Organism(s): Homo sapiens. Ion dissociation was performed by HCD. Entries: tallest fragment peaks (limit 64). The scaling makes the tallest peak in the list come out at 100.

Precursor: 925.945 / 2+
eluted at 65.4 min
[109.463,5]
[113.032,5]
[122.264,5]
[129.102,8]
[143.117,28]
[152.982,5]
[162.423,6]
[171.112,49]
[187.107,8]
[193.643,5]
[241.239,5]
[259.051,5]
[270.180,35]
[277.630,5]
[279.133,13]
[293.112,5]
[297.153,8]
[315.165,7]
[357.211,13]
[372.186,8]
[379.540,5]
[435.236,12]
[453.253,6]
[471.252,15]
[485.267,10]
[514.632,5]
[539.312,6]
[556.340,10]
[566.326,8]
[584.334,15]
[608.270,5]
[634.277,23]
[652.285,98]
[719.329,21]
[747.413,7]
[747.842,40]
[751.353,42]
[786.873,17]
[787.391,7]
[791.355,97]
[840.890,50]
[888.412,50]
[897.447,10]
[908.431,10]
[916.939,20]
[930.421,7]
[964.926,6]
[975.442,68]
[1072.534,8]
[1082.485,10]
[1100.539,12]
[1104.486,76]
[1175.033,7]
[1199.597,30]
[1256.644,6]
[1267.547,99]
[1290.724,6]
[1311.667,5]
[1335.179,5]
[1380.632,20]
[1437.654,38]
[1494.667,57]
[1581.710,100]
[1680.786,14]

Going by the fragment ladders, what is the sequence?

Precursor record: m/z 925.945 | charge 2+ | neutral mass 1849.875 Da.

y series read C-terminus first; origin at water plus a proton (19.018):
y2 279.133: +260.115 = a gap, perhaps L/I + M(+15.99), or P + Y
y3 435.236: +156.103 = R
y5 652.285: +217.049 = a gap, perhaps C(+57.02) + G
y6 751.353: +99.068 = V
y7 888.412: +137.059 = H
y8 975.442: +87.030 = S
y9 1104.486: +129.044 = E
y10 1267.547: +163.061 = Y
y11 1380.632: +113.085 = L/I
y12 1437.654: +57.022 = G
y13 1494.667: +57.013 = G
y14 1581.710: +87.043 = S
y15 1680.786: +99.076 = V
From the last y ion up to MH+: 170.10 = a gap, perhaps A + V, or G + L/I

Reading the b ions from the N-terminus, with a proton (1.007) as the start:
b2 171.112: +170.105 = a gap, perhaps A + V, or G + L/I
b3 270.180: +99.068 = V
b4 357.211: +87.031 = S
b? 471.252: +114.041 = possibly N, or G + G
b? 584.334: +113.082 = L/I
b? 1100.539: +516.205 = a gap of unknown composition
b? 1199.597: +99.058 = V

Partial sequence: [170.105]VSGGLYESHV[217.049]R[260.115]. Any L could be I.

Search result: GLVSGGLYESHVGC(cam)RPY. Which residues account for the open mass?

170.105 = GL (calculated 170.106)
217.049 = GC(cam) (calculated 217.052)
260.115 = PY (calculated 260.116)
The peptide's calculated mass is 1849.878 Da.

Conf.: 99%
Marked peaks:
- 143.117: a2
- 171.112: b2
- 187.107: internal VS
- 270.180: b3
- 279.133: y2
- 293.112: internal YE
- 315.165: internal SGGL
- 357.211: b4
- 435.236: y3
- 471.252: b6
- 556.340: a7
- 566.326: b7-H2O
- 584.334: b7
- 634.277: y10 2+
- 652.285: y5
- 719.329: y12 2+
- 747.842: y13 2+
- 751.353: y6
- 786.873: b15 2+
- 791.355: y14 2+
- 840.890: y15 2+
- 888.412: y7
- 916.939: p-H2O 2+
- 975.442: y8
- 1072.534: a11
- 1100.539: b11
- 1104.486: y9
- 1199.597: b12
- 1267.547: y10
- 1380.632: y11
- 1437.654: y12
- 1494.667: y13
- 1581.710: y14
- 1680.786: y15